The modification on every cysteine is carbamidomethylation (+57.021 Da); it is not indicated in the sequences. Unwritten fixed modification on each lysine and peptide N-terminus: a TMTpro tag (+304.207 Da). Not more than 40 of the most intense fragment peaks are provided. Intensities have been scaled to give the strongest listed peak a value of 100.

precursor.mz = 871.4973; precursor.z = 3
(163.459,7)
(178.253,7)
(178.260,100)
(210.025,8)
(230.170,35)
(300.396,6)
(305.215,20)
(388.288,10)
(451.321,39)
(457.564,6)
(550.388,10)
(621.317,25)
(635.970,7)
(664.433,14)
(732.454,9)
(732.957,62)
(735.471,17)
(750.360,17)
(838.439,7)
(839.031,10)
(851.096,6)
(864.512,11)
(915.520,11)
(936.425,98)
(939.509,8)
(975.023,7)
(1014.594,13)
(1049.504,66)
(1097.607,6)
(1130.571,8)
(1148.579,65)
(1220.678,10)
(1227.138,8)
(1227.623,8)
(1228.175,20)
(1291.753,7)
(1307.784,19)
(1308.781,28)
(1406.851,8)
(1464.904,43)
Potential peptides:
  NSDEADLVPAKEANVK (prob. 0.99)
Modifications: only the fixed ones; Calculated monoisotopic mass: 2611.4639 Da; Intensity explained: 63%; Bond coverage: 11 of 15; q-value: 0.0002; Protein's organism: Mus musculus; Precursor neutral mass: 2611.470 Da
Interpreted peaks: {"451.32": "y1", "550.39": "y2", "664.43": "y3", "735.47": "y4", "864.51": "y5", "1464.90": "y8", "732.96": "y8++", "839.03": "y10++", "1097.61": "y15++", "621.32": "b3", "750.36": "b4", "936.43": "b6", "1049.50": "b7", "1148.58": "b8", "939.51": "b12++", "975.02": "b13++", "1130.57": "b8-H2O", "1227.62": "b9-H2O", "915.52": "internal PAKEAN", "305.22": "tag ion"}

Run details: This one is from Mus musculus. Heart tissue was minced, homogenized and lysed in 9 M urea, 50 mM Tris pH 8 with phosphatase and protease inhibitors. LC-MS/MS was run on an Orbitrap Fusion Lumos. Sample conditions: material: heart. The digesting enzyme was trypsin. The peptide ions were fragmented by HCD; the mass spectrometer was Orbitrap Fusion Lumos.